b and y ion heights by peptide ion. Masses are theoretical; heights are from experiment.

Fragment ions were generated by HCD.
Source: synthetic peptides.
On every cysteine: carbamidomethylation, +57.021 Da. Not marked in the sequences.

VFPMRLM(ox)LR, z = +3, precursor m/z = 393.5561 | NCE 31
175.119  16% = y1; 247.144  10% = b2; 288.203  5% = y2; 418.236  20% = y6++; 466.762  100% = y7++;
540.296  11% = y8++; 548.323  4% = y4

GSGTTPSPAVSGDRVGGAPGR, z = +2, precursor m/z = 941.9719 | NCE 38
145.061  1% = b2; 175.119  7% = y1; 232.140  1% = y2; 303.130  2% = b4; 329.193  7% = y3;
400.230  1% = y4; 404.178  2% = b5; 457.252  2% = y5; 471.249  1% = y10++; 514.273  5% = y6;
514.765  1% = y11++; 564.299  1% = y12++; 613.342  9% = y7; 648.344  7% = y14++; 740.387  12% = y16++;
769.443  7% = y8; 790.911  2% = y17++; 841.434  1% = y18++; 855.421  1% = b10; 869.945  2% = y19++;
913.461  1% = y20++; 941.491  2% = y10; 942.453  100% = b11; 1028.523  1% = y11; 1114.501  1% = b13;
1270.602  1% = b14; 1479.766  1% = y16

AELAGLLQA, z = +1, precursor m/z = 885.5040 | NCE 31
201.087  45% = b2; 218.114  30% = y2; 314.171  67% = b3; 331.198  14% = y3; 385.208  13% = b4;
442.230  76% = b5; 555.314  100% = b6; 668.398  20% = b7; 685.424  6% = y7

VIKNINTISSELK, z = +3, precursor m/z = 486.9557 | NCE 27
147.113  5% = y1; 213.160  14% = b2; 238.639  1% = y4++; 260.197  15% = y2; 282.155  2% = y5++;
284.694  1% = b5++; 338.697  2% = y6++; 341.255  1% = b3; 341.716  4% = b6++; 389.239  2% = y3;
392.240  9% = b7++; 448.782  1% = b8++; 455.298  3% = b4; 476.271  10% = y4; 492.298  1% = b9++;
563.304  100% = y5; 568.382  5% = b5; 623.854  56% = y11++; 676.388  21% = y6; 680.396  21% = y12++;
682.425  6% = b6; 777.435  14% = y7; 783.472  15% = b7; 891.478  4% = y8; 896.556  1% = b8;
1004.562  1% = y9; 1118.605  5% = y10

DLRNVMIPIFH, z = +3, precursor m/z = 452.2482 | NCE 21
156.077  31% = y1; 257.145  49% = y4++; 299.669  10% = b5++; 303.145  18% = y2; 365.189  16% = b6++;
421.731  7% = b7++; 513.282  100% = y4; 598.331  30% = b5; 626.366  14% = y5; 729.371  84% = b6;
842.455  21% = b7

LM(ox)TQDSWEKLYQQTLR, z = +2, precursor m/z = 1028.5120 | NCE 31
175.119  43% = y1; 261.127  39% = b2; 288.203  11% = y2; 362.174  12% = b3; 389.251  21% = y3;
490.233  8% = b4; 517.309  28% = y4; 605.260  14% = b5; 645.368  42% = y5; 726.386  35% = y11++;
783.899  16% = y12++; 808.431  100% = y6; 847.928  17% = y13++; 898.452  81% = y14++; 921.515  89% = y7;
971.970  12% = y15++; 1049.610  89% = y8; 1178.653  81% = y9; 1248.593  9% = b10; 1364.732  53% = y10;
1451.764  65% = y11; 1566.791  57% = y12; 1694.850  18% = y13; 1795.897  25% = y14